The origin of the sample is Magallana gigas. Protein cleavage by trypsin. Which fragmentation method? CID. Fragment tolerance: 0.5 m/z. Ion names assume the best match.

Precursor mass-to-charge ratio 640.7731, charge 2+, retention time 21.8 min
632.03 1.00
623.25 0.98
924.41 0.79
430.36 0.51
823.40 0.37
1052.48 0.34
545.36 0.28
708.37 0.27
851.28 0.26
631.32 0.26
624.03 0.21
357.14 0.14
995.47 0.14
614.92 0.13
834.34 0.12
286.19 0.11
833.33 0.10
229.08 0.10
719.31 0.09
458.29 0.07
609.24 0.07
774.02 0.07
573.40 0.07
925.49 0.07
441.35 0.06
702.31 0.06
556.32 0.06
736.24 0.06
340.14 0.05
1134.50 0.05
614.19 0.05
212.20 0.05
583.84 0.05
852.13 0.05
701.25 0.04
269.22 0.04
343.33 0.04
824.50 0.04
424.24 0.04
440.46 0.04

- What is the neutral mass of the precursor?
  Evaluating 2 × (m/z − 1.00728) gives 1279.532 Da.

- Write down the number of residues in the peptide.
  It has 12 residues.

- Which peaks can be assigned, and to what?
  430.36 y4, 545.36 y5, 708.37 y6, 823.40 y7, 924.41 y8, 995.47 y9, 1052.48 y10, 583.84 y11++, 229.08 b2, 286.19 b3, 357.14 b4, 458.29 b5, 573.40 b6, 736.24 b7, 851.28 b8, 1134.50 b11, 212.20 b2-NH3, 269.22 b3-NH3, 340.14 b4-NH3, 441.35 b5-NH3, 556.32 b6-NH3, 719.31 b7-NH3, 833.33 b8-H2O, 834.34 b8-NH3, 632.03 precursor-H2O++, 824.50 y7 iso1, 852.13 b8 iso1, 925.49 y8 iso1

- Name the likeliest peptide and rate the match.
  NNGATDYDPADK 0.99

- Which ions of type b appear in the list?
  b2, b3, b4, b5, b6, b7, b8 and b11.

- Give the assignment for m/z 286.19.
  Identity of m/z 286.19: b3 - the first 3 residues (NNG), charge 1+.